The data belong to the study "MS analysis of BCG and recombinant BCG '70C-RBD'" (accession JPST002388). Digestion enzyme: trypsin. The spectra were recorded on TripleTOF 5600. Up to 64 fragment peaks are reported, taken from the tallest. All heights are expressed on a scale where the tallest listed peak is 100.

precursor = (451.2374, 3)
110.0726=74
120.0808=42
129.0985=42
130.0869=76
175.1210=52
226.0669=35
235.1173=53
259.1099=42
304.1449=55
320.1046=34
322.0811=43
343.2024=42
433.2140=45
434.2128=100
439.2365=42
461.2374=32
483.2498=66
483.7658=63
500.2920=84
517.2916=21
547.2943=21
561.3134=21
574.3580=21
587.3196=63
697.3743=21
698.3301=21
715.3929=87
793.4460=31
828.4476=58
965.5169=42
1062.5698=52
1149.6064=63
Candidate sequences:
1) TTSPHLQSPVER (confidence 99%)
Mods: none
Elemental formula: C57H94N18O20
Theoretical neutral mass: 1350.6892 Da
Share of listed intensity explained: 37%
Cleavages seen: 7 of 11
Order not shown by the fragments: L6-Q7, P9-E11
Fragment annotation:
- y4, 500.2920
- H immonium, 110.0726
- y4-NH3, 483.2498
- y5, 587.3196
- y10, 1149.6064
- y7, 828.4476
- y1, 175.1210
- y9, 1062.5698
- y8, 965.5169
- y6-H2O, 697.3743